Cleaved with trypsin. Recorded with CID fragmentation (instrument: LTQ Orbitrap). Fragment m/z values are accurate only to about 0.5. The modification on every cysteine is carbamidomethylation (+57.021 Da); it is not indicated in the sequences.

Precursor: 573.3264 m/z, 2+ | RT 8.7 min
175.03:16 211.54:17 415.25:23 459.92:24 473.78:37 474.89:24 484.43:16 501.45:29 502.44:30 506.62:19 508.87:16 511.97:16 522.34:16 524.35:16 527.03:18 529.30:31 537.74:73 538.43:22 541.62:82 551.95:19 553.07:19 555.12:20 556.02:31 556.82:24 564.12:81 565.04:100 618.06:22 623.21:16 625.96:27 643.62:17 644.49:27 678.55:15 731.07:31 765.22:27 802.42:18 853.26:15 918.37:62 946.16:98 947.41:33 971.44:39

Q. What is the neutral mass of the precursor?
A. M = (m/z − 1.00728) × 2 = 1144.638 Da.

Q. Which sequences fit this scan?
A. AKGSASPIMKR
Confidence: very strong, 99%
Competing matches: none

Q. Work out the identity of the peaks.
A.
- y9, 946.16
- precursor-H2O(2+), 564.12
- y10(2+), 537.74
- b10, 971.44
- y9(2+), 473.78
- y6, 731.07
- y4-H2O, 529.30
- b6, 502.44
- y5, 644.49
- b5, 415.25
- y7, 802.42
- y1, 175.03